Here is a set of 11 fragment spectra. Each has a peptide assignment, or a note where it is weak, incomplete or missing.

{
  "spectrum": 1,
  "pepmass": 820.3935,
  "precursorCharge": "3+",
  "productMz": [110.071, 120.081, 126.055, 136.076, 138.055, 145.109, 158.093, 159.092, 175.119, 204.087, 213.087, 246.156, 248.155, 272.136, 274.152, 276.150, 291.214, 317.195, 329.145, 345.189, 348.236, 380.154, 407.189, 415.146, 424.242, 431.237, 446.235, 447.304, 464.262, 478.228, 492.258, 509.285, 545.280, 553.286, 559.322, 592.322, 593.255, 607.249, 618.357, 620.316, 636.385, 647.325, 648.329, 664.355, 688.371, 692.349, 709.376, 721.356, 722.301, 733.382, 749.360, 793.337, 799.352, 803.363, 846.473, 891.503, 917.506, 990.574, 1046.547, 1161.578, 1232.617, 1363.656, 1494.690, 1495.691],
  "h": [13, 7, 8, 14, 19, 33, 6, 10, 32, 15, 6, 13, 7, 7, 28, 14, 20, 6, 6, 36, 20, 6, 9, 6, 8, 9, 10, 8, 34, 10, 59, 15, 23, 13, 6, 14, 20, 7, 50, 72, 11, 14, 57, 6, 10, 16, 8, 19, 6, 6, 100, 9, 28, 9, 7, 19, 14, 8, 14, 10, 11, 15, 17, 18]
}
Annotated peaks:
y1 +R 175.119
y8 891.503
y9 +V 990.574
b3 +(itraq4)-HAA 424.242
b4 +E 553.286
b6 +MD 799.352
b10++ 607.249
y1-NH3 158.093
imm(H) 110.071
imm(Y) 136.076
cleaved tag 145.109
Candidate peptides: {"(itraq4)-HAAEMDPDSDAGQVAVALAYQR": "90%"}
Modifications: an iTRAQ 4-plex tag on the N-terminus | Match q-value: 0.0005 | Protein match: Phenylethanolamine N-methyltransferase (Pnmt, P40935) | Taxon: Mus musculus | Order not shown by the fragments: H1-A3, M5-D6, P7-D10, A11-Q13, A15-Q21

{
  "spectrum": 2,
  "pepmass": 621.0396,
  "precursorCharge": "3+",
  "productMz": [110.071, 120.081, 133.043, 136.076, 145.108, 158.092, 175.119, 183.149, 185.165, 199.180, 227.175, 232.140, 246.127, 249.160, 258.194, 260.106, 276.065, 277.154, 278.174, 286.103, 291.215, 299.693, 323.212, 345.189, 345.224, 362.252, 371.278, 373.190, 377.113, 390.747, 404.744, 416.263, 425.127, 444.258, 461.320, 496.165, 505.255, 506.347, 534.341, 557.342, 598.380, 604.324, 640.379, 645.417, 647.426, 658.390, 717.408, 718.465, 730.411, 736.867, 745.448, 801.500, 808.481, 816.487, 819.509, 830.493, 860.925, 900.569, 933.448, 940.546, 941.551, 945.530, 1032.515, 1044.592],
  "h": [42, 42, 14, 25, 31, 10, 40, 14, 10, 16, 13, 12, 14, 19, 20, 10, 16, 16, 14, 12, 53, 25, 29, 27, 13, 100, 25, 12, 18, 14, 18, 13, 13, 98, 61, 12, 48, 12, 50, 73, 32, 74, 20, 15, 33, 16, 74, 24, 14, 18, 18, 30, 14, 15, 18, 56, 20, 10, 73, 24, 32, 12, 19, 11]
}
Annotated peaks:
y1 +R 175.119
y6 730.411
y8 +PL 940.546
b3 +(itraq4)-K(itraq4)VE 645.417
b3++ 323.212
b4 +Y 808.481
b4++ 404.744
y1-NH3 158.092
imm(Y) 136.076
cleaved tag 145.108
Candidate peptides: {"(itraq4)-K(itraq4)VEYIPLLEEALR": "90%"}
Modifications: an iTRAQ 4-plex tag on the N-terminus and an iTRAQ 4-plex tag on K1 | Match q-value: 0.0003 | Protein match: Acyl-CoA synthetase short-chain family member 3, mitochondrial (Acss3, Q14DH7) | Taxon: Mus musculus | Order not shown by the fragments: K1-E3, P6-L7, L8-L12

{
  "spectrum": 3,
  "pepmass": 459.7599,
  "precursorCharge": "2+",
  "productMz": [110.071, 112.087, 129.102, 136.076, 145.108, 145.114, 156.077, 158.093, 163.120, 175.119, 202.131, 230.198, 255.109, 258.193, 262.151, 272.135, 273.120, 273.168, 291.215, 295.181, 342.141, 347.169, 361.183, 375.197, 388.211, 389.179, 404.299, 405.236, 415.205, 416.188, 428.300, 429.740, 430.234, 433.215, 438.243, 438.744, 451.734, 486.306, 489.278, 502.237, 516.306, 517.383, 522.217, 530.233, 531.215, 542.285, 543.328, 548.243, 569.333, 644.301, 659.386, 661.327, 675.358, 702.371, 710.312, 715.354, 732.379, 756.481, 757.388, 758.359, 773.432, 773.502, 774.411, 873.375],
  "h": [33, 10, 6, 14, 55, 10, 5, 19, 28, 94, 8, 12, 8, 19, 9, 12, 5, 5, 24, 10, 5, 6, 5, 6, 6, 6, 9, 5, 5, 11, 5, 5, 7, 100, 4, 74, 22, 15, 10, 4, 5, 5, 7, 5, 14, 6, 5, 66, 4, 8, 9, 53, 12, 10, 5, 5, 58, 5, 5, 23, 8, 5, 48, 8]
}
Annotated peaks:
y1 +R 175.119
y5 433.215
y7 +DL 661.327
b1 +(itraq4)-L 258.193
b3 +DL 486.306
b4 +G 543.328
y1-NH3 158.093
y3-NH3 272.135
y5-H2O 415.205
y5-NH3 416.188
y7-NH3 644.301
a1 230.198
imm(R-NH3) 112.087
cleaved tag 145.108
Candidate peptides: {"(itraq4)-LDLGSGGR": "60%", "(itraq4)-LLDGSGGR": "25%"}
Two adjacent residues could be the other way round.

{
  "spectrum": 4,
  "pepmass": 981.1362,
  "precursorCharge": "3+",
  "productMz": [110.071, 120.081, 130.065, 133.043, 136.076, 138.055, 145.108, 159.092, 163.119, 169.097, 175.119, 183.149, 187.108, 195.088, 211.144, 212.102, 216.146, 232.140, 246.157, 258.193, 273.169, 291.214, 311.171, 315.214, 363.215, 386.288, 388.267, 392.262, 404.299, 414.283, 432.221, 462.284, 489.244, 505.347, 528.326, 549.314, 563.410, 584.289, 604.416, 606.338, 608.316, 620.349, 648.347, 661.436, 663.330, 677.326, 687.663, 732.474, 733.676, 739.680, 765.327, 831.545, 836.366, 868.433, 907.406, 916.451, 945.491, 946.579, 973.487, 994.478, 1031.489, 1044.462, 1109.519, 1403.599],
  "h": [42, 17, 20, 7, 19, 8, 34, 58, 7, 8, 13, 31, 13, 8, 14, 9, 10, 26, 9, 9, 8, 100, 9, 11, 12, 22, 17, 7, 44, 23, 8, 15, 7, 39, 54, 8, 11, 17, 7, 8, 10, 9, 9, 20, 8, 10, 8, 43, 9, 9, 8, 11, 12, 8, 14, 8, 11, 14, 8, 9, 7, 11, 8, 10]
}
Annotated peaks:
y1 +R 175.119
y2 +G 232.140
y6 765.327
y7 +A 836.366
y8 +A 907.406
y9 +H 1044.462
y12 +TEE 1403.599
b1 +(itraq4)-A 216.146
b2 +F 363.215
b3 +V 462.284
b4 +S 549.314
b5 +G 606.338
b7 +FD 868.433
b9-H2O 994.478
imm(H) 110.071
imm(F) 120.081
imm(W) 159.092
cleaved tag 145.108
Candidate peptides: {"(itraq4)-AFVSGFDGSAGTAIITEEHAAMWTDGR": "99%"}
Modifications: an iTRAQ 4-plex tag on the N-terminus | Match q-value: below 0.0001 | Protein match: Xaa-Pro aminopeptidase 1 (Xpnpep1, Q6P1B1) | Taxon: Mus musculus | Order not shown by the fragments: F6-D7, G8-I15, T16-E18, M22-D25

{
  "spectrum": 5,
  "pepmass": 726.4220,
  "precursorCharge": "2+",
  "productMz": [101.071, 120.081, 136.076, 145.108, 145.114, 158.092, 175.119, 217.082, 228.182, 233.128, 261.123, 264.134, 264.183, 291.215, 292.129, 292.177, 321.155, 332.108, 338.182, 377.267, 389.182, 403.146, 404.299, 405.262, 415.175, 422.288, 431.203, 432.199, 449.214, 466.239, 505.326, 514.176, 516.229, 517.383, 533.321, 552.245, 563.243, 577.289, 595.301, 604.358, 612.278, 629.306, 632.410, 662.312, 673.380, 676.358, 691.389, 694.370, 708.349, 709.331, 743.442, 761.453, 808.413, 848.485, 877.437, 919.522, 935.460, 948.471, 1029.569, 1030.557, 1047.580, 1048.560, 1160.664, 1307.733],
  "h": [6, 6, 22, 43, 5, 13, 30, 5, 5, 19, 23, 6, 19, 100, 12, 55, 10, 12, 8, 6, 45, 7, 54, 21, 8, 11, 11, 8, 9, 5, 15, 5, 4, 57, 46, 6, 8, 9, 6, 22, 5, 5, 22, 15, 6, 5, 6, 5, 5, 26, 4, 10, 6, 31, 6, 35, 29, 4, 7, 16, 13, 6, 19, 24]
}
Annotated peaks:
y1 +K(itraq4) 291.215
y2 +L 404.299
y3 +L 517.383
y4 +D 632.410
y5 +E 761.453
y6 +S 848.485
y7 +A 919.522
y8 +Q 1047.580
y9 +L 1160.664
b1 +(itraq4)-F 292.177
b2 +L 405.262
b3 +Q 533.321
b4 +A 604.358
b5 +S 691.389
b7 +ED 935.460
y5-H2O 743.442
y8-H2O 1029.569
y8-NH3 1030.557
b5-H2O 673.380
a1 264.183
a2 377.267
a3 505.326
internal SE 217.082
internal SED 332.108
internal ASED 403.146
imm(Q) 101.071
imm(F) 120.081
cleaved tag 145.108
Candidate peptides: {"(itraq4)-FLQASEDLLK(itraq4)": "99%"}
Modifications: an iTRAQ 4-plex tag on the N-terminus and an iTRAQ 4-plex tag on K10 | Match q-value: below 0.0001 | Order not shown by the fragments: none

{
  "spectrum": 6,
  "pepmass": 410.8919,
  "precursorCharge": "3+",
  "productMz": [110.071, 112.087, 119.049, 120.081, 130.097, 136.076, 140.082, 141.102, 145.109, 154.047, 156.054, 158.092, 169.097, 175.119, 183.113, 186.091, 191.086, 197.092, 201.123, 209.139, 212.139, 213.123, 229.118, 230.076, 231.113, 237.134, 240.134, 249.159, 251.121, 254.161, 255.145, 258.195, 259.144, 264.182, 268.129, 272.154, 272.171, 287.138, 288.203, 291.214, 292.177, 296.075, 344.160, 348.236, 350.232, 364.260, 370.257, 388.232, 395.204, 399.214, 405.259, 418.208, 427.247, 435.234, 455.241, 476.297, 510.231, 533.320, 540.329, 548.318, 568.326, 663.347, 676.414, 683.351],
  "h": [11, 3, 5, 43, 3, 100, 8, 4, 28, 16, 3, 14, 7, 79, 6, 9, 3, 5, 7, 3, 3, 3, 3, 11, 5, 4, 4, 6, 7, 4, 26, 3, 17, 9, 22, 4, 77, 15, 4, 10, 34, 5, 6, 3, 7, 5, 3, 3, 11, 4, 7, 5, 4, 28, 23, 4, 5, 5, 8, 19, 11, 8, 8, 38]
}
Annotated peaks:
y1 +R 175.119
y2 +P 272.171
y3 +Y 435.234
y4 +L 548.318
y5 +D 663.347
b1 +(itraq4)-F 292.177
b2 +Y 455.241
b3 +L 568.326
b4 +D 683.351
y1-NH3 158.092
y2-H2O 254.161
y2-NH3 255.145
y3-NH3 418.208
a1 264.182
a2 427.247
a3 540.329
internal LD-CO 201.123
internal LD 229.118
imm(R-NH3) 112.087
imm(F) 120.081
imm(Y) 136.076
cleaved tag 145.109
Candidate peptides: {"(itraq4)-FYLDLYPR": "99%"}
Modifications: an iTRAQ 4-plex tag on the N-terminus | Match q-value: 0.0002 | Order not shown by the fragments: none

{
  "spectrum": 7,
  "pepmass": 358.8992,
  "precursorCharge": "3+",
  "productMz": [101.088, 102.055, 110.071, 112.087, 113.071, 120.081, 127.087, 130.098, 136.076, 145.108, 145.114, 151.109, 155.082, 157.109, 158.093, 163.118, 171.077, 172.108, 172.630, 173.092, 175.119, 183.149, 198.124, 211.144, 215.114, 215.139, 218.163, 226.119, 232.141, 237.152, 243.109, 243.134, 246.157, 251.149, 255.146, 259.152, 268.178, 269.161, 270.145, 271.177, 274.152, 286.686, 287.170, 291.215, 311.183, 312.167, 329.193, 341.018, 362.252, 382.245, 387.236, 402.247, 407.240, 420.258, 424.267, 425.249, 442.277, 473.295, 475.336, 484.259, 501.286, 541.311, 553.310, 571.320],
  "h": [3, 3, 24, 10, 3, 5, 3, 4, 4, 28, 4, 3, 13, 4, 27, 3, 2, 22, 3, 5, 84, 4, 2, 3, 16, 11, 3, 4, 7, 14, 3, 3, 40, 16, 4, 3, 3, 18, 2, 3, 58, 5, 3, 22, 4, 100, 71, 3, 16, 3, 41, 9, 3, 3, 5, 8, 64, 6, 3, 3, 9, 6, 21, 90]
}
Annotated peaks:
y1 +K(itraq4) 291.215
y2 +A 362.252
y3 +L 475.336
b1++ +(itraq4)-R 151.109
b3 +AE 501.286
b3++ 251.149
b3-NH3 484.259
a3 473.295
imm(E) 102.055
imm(R-NH3) 112.087
cleaved tag 145.108
Candidate peptides: {"(itraq4)-RAEVLAK(itraq4)": "90%"}
Modifications: an iTRAQ 4-plex tag on the N-terminus and an iTRAQ 4-plex tag on K7 | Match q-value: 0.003 | Order not shown by the fragments: A2-E3

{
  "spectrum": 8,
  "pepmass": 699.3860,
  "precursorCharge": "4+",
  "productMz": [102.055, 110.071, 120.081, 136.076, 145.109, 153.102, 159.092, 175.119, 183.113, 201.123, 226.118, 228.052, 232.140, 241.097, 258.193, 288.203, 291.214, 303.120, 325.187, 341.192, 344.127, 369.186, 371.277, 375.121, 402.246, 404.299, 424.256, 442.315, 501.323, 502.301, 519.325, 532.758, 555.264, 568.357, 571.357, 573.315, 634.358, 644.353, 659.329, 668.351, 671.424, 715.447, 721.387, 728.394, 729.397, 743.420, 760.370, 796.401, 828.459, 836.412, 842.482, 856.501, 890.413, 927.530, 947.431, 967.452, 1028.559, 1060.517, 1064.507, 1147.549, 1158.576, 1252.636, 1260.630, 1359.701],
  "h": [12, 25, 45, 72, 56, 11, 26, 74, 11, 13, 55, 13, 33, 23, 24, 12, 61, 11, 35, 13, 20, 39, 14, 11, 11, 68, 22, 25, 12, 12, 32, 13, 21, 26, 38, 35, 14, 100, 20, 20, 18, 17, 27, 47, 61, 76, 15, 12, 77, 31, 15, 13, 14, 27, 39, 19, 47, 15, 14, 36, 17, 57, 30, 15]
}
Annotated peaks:
y1 +R 175.119
y5 659.329
y8 +GSS 890.413
y9 +G 947.431
y10 +L 1060.517
y11 +S 1147.549
y12 +L 1260.630
y13 +V 1359.701
b1 +(itraq4)-L 258.193
b2 +L 371.277
b3 +A 442.315
b4 +E 571.357
b6 +QE 828.459
b7 +V 927.530
internal PQV 325.187
internal PQVV 424.256
imm(E) 102.055
imm(H) 110.071
imm(Y) 136.076
cleaved tag 145.109
Candidate peptides: {"(itraq4)-LLAEQEVLAPQVVLSLGGSSPYHSR": "99%"}
Modifications: an iTRAQ 4-plex tag on the N-terminus | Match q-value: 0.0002 | Protein match: Lysosomal alpha-mannosidase (Man2b1, O09159) | Taxon: Mus musculus | Order not shown by the fragments: Q5-E6, L8-V12, G18-S20, P21-S24

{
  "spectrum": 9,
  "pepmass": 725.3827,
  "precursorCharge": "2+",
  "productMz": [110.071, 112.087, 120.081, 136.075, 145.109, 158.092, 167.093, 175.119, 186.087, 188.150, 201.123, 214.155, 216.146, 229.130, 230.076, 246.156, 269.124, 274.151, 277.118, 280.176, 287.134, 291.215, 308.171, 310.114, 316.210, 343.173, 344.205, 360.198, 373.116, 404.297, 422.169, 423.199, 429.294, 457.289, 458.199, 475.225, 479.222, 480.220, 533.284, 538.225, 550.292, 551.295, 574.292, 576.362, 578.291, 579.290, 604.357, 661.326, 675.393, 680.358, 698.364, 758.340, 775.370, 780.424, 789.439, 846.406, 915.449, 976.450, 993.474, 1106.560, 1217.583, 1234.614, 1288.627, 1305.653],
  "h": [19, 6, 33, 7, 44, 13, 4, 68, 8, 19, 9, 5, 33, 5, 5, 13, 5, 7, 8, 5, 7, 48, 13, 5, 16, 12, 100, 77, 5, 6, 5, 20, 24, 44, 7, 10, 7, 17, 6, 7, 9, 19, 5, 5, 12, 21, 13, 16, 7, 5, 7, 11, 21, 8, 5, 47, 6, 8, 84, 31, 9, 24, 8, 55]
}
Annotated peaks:
y1 +R 175.119
y2 +A 246.156
y3 +N 360.198
y4 +D 475.225
y5 +V 574.292
y6 +S 661.326
y7 +N 775.370
y8 +A 846.406
y9 +F 993.474
y10 +I 1106.560
y11 +Q 1234.614
b1 +(itraq4)-A 216.146
b2 +Q 344.205
b3 +I 457.289
b4 +F 604.357
b5 +A 675.393
b6 +N 789.439
y1-NH3 158.092
y2-NH3 229.130
y3-NH3 343.173
y4-NH3 458.199
y7-NH3 758.340
y9-NH3 976.450
y11-NH3 1217.583
a1 188.150
a2 316.210
a3 429.294
a4 576.362
internal AN 186.087
internal DN 230.076
imm(R-NH3) 112.087
imm(F) 120.081
cleaved tag 145.109
Candidate peptides: {"(itraq4)-AQIFANSVDNAR": "99%"}
Modifications: an iTRAQ 4-plex tag on the N-terminus | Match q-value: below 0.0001 | Protein match: Keratin, type I cytoskeletal 18 (Krt18, P05784) | Taxon: Mus musculus | Order not shown by the fragments: none

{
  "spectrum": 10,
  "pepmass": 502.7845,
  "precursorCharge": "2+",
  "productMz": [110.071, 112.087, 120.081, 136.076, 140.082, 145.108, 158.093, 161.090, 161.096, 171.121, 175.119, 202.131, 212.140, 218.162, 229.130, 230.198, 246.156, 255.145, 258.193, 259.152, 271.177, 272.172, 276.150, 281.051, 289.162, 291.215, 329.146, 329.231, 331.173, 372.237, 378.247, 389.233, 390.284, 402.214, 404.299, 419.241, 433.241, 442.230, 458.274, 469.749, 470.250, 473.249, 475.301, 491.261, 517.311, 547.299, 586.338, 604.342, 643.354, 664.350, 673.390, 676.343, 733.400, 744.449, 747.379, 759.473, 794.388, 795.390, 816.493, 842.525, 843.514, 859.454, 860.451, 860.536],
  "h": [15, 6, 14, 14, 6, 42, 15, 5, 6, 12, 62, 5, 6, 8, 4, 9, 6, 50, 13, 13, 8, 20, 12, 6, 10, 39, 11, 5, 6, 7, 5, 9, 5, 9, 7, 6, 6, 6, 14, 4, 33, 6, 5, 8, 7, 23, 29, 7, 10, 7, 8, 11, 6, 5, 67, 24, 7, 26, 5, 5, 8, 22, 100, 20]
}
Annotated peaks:
y1 +R 175.119
y2 +P 272.172
y3 +F 419.241
y4 +Q 547.299
y5 +E 676.343
y6 +A 747.379
b1 +(itraq4)-L 258.193
b2 +A 329.231
b3 +E 458.274
b4 +Q 586.338
b5 +F 733.400
y1-NH3 158.093
y2-NH3 255.145
y3-NH3 402.214
a1 230.198
internal AEQ 329.146
imm(R-NH3) 112.087
imm(F) 120.081
cleaved tag 145.108
Candidate peptides: {"(itraq4)-LAEQFPR": "99%"}
Modifications: an iTRAQ 4-plex tag on the N-terminus | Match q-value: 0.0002 | Protein match: Transcription factor BTF3 homolog 4 (Btf3l4, Q9CQH7) | Taxon: Mus musculus | Order not shown by the fragments: none

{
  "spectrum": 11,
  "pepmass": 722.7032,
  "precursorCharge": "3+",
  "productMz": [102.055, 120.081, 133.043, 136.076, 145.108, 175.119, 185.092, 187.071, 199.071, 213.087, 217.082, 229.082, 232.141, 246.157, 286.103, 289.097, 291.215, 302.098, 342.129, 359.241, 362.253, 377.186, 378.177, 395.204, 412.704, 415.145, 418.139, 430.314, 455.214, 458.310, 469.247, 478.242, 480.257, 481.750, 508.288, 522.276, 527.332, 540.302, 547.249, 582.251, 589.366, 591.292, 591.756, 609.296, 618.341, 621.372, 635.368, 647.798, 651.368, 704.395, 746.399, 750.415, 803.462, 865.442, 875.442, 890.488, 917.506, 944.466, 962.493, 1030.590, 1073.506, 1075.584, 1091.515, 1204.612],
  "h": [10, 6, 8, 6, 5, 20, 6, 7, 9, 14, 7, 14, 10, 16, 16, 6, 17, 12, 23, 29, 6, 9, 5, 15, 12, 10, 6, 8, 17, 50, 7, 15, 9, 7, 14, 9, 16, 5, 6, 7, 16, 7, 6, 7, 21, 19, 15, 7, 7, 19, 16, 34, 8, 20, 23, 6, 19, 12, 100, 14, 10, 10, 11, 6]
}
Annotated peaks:
y1 +R 175.119
y2 +G 232.141
y3 +Y 395.204
y4 +L 508.288
y5 +L 621.372
y6 +E 750.415
y7 +D 865.442
y8 +P 962.493
y8++ 481.750
y9 +L 1075.584
b1 +(itraq4)-T 246.157
b2 +I 359.241
b3 +V 458.310
b4 +C(cam) 618.341
b5 +Q 746.399
b6 +E 875.442
b8 +SE 1091.515
y3-NH3 378.177
b7-H2O 944.466
b8-H2O 1073.506
a3 430.314
internal PD-CO 185.092
internal ES-H2O 199.071
internal PD 213.087
internal ES 217.082
internal C(cam)Q 289.097
internal PDE 342.129
internal C(cam)QE 418.139
internal ELPD 455.214
imm(E) 102.055
imm(C(cam)) 133.043
imm(Y) 136.076
cleaved tag 145.108
Candidate peptides: {"(itraq4)-TIVC(cam)QESELPDELLYGR": "99%"}
Modifications: an iTRAQ 4-plex tag on the N-terminus and carbamidomethylation on C4 | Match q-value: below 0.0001 | Protein match: LanC-like protein 2 (Lancl2, Q9JJK2) | Taxon: Mus musculus | Order not shown by the fragments: S7-E8

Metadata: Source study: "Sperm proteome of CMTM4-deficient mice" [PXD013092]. The biological source of the sample is Mus musculus. Sample conditions: material: sperm; itraq mix: Cmtm4 knockout and wild type. The proteins had been digested by trypsin. The data come from Q Exactive.